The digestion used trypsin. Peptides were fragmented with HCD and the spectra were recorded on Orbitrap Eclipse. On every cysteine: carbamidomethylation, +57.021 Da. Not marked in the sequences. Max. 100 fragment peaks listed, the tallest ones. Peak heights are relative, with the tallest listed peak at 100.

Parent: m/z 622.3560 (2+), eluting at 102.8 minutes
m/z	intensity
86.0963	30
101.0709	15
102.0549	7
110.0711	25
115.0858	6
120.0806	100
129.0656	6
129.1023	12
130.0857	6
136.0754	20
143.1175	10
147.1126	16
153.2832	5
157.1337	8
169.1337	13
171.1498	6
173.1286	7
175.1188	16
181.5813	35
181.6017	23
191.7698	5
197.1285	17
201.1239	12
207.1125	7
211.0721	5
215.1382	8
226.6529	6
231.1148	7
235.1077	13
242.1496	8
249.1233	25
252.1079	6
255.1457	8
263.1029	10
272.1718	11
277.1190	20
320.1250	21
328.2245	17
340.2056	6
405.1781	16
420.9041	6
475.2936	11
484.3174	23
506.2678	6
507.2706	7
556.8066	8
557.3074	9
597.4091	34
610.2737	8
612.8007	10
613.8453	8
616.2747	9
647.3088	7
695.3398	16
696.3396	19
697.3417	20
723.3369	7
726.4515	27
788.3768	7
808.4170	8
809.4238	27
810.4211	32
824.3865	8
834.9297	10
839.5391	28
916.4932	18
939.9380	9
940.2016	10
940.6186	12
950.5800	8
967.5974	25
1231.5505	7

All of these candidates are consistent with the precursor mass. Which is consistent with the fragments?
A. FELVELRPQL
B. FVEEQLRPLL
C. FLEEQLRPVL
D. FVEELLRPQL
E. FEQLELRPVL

E fits best.

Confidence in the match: confident
Annotation: 86.0963 [imm L/I], 101.0709 [imm Q], 102.0549 [imm E], 120.0806 [imm F], 249.1233 [a2], 277.1190 [b2], 328.2245 [y3], 405.1781 [b3], 475.2936 [y8-H2O^2+], 507.2706 [b8^2+], 556.8066 [b9^2+], 557.3074 [b9^2+ M+1], 597.4091 [y5], 613.8453 [precursor-NH3^2+], 647.3088 [b5], 726.4515 [y6], 839.5391 [y7], 916.4932 [b7], 950.5800 [y8-NH3], 967.5974 [y8]